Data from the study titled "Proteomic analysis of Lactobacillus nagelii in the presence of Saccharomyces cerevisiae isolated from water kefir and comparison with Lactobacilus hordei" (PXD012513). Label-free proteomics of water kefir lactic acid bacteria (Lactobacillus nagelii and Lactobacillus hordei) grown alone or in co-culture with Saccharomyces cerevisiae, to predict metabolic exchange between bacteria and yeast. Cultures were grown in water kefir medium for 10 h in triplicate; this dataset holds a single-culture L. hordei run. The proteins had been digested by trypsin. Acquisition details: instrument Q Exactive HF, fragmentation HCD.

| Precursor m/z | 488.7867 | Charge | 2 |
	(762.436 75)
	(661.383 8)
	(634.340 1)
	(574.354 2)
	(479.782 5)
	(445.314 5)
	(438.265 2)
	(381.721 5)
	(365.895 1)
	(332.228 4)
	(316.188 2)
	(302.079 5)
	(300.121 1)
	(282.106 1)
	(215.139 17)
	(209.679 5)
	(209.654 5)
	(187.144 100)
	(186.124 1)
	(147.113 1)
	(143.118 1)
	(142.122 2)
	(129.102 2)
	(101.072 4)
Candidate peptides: {"TITSELGKK": "99%"}
Molecular formula: C42H77N11O15
Theoretical neutral mass: 975.5601 Da
Precursor error: -1.2 ppm
Share of listed intensity explained: 90%
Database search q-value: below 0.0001
Fragment assignments: y1-H2O = 129.102, y1 = 147.113, GK internal = 186.124, a2 = 187.144, b2 = 215.139, b3 = 316.188, y3 = 332.228, y7^2+ = 381.721, y8^2+ = 438.265, y4 = 445.314, precursor-H2O^2+ = 479.782, y5 = 574.354, y6 = 661.383, y7 = 762.436